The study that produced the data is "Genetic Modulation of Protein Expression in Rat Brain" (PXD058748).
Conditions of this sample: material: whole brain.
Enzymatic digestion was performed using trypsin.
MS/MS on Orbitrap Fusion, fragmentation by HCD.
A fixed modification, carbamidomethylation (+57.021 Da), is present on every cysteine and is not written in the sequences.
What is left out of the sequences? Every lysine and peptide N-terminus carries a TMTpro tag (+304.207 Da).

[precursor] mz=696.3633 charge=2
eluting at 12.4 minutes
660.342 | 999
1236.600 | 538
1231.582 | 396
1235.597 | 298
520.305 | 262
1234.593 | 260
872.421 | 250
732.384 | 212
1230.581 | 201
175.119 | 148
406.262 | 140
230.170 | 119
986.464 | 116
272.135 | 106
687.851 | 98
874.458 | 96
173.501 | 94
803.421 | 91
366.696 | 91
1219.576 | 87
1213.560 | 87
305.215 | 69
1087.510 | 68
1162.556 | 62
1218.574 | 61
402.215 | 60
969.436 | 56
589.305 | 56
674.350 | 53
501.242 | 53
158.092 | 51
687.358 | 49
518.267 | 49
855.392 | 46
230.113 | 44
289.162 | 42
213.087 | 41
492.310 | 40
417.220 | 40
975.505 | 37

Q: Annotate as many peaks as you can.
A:
y1 +R 175.119
y2 +N 289.162
y3 +Q 417.220
y4 +T 518.267
y5 +A 589.305
y6 +A 660.342
y8 +PD 872.421
y9 +N 986.464
b1 +T 406.262
b2 +N 520.305
b4 +PD 732.384
b5 +A 803.421
b6 +A 874.458
b7 +T 975.505
y1-NH3 158.092
y2-NH3 272.135
y4-NH3 501.242
y8-NH3 855.392
y9-NH3 969.436
a2 492.310
parent-H2O 2+ 687.358
parent-NH3 2+ 687.851
int PD 213.087
int TQ 230.113
intact tag 305.215

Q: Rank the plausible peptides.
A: TNPDAATQNR
Estimated probability: 0.99
Runners-up: none found